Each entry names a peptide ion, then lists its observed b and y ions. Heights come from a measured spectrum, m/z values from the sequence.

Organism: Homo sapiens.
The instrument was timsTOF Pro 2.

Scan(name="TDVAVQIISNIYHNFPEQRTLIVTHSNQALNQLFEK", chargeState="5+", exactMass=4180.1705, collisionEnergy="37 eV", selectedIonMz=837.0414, mzs=np.array([217.0819, 316.1503, 387.1874, 423.2238, 486.2558, 536.3079, 614.3144, 664.3665, 727.3985, 778.4094, 814.9232, 840.4825, 891.4935, 962.5306, 1035.5182, 1041.5575, 1120.6110, 1204.6321, 1291.6641, 1428.7230]), intensities=np.array([512, 1000, 535, 516, 889, 456, 346, 709, 438, 378, 802, 198, 313, 387, 631, 535, 346, 341, 180, 51]), annotation=["b2", "b3", "b4", "y3", "b5", "y4", "b6", "y5", "b7", "y6", "y14²⁺", "b8", "y7", "y8", "b18²⁺", "b10", "y19²⁺", "y10", "y11", "y12"])

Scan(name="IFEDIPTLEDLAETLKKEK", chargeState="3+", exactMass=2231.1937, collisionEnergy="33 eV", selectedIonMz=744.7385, mzs=np.array([261.1598, 390.2024, 505.2293, 618.3134, 759.4247, 807.9510, 864.4931, 922.0066, 979.0300, 986.5279, 1058.5404, 1059.6409, 1060.0621]), intensities=np.array([455, 441, 323, 414, 377, 340, 387, 397, 333, 1000, 320, 155, 286]), annotation=["b2", "b3", "b4", "b5", "y13²⁺", "y14²⁺", "y15²⁺", "y16²⁺", "b17²⁺", "y17²⁺", "b9", "y9", "y18²⁺"])

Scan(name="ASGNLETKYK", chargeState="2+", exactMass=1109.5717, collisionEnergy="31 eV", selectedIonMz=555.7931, mzs=np.array([310.1761, 330.1408, 438.2711, 539.3188, 572.2675, 668.3614, 781.4454, 801.4101, 895.4883, 952.5098, 964.4734, 1039.5419]), intensities=np.array([1000, 532, 849, 802, 762, 373, 913, 349, 571, 603, 468, 214]), annotation=["y2", "b4", "y3", "y4", "b6", "y5", "y6", "b8", "y7", "y8", "b9", "y9"])

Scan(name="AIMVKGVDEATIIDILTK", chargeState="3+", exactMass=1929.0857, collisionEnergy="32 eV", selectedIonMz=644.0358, mzs=np.array([248.1605, 361.2445, 408.2655, 415.2374, 472.2495, 474.3286, 589.3555, 600.3538, 616.3427, 699.4222, 702.4396, 758.4351, 814.4492, 815.5237, 873.4895, 916.5714, 943.4918, 987.6085, 1014.5289, 1115.5765, 1116.6511, 1228.6606, 1387.7679]), intensities=np.array([480, 531, 583, 411, 749, 640, 406, 657, 668, 406, 434, 389, 726, 1000, 674, 309, 571, 423, 337, 371, 280, 280, 263]), annotation=["y2", "y3", "y7²⁺", "b4", "b9²⁺", "y4", "y5", "b6", "y11²⁺", "b7", "y6", "y14²⁺", "b8", "y7", "y16²⁺", "y8", "b9", "y9", "b10", "b11", "y10", "b12", "y13"])

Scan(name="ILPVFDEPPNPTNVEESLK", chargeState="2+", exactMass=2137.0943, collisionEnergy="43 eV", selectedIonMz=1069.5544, mzs=np.array([260.1969, 324.2282, 476.2715, 570.3650, 685.3920, 814.4345, 818.4254, 1016.5259, 1122.5830, 1227.6216, 1324.6743, 1453.7169, 1568.7439]), intensities=np.array([358, 176, 264, 1000, 698, 528, 208, 415, 226, 705, 598, 472, 283]), annotation=["y2", "b3", "y4", "b5", "b6", "b7", "y7", "y9", "b10", "y11", "y12", "y13", "y14"])

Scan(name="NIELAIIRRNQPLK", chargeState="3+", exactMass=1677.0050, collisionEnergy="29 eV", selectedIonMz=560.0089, mzs=np.array([228.1343, 357.1768, 470.2609, 485.3082, 540.3378, 541.2980, 569.3644, 604.8829, 661.3886, 661.4250, 725.9463, 766.4570, 767.4662, 782.4883]), intensities=np.array([228, 215, 94, 212, 377, 173, 335, 275, 157, 497, 1000, 278, 183, 298]), annotation=["b2", "b3", "b4", "y4", "b9²⁺", "b5", "y9²⁺", "y10²⁺", "b11²⁺", "y11²⁺", "y12²⁺", "b13²⁺", "b7", "y13²⁺"])

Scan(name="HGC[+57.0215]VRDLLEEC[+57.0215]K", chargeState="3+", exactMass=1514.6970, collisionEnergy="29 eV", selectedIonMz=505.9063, mzs=np.array([307.1435, 363.1610, 419.7031, 531.7661, 540.7664, 565.2286, 581.3002, 605.2877, 610.2878, 661.3156, 678.3127, 689.8263, 725.3148, 791.3968, 838.3988, 951.4829, 1080.5255, 1209.5681]), intensities=np.array([890, 662, 695, 675, 526, 338, 688, 1000, 571, 305, 377, 994, 442, 617, 818, 208, 428, 331]), annotation=["y2", "b6²⁺", "b7²⁺", "y8²⁺", "b9²⁺", "y4", "y9²⁺", "b10²⁺", "b5", "y10²⁺", "y5", "y11²⁺", "b6", "y6", "b7", "b8", "b9", "b10"])

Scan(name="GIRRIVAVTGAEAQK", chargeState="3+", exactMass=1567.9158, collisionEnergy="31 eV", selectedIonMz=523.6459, mzs=np.array([242.1611, 275.1714, 327.2139, 346.2085, 348.2374, 383.7560, 433.2902, 475.2511, 483.3150, 483.8140, 512.3247, 546.2882, 547.8433, 596.3991, 603.3097, 612.3646, 621.8619, 647.8831, 699.9124, 704.3574, 711.9124, 766.5046, 803.4258, 874.4629, 973.5313, 1023.6422, 1094.6793, 1223.7219, 1294.7590]), intensities=np.array([285, 192, 172, 333, 259, 283, 266, 168, 155, 218, 1000, 152, 689, 122, 209, 713, 192, 379, 196, 438, 885, 181, 281, 231, 141, 109, 65, 116, 146]), annotation=["b4²⁺", "y2", "b3", "y3", "b6²⁺", "b7²⁺", "b8²⁺", "y4", "b4", "b9²⁺", "b10²⁺", "y5", "b11²⁺", "b5", "y6", "b12²⁺", "y12²⁺", "b13²⁺", "y13²⁺", "y7", "b14²⁺", "b7", "y8", "y9", "y10", "b10", "b11", "b12", "b13"])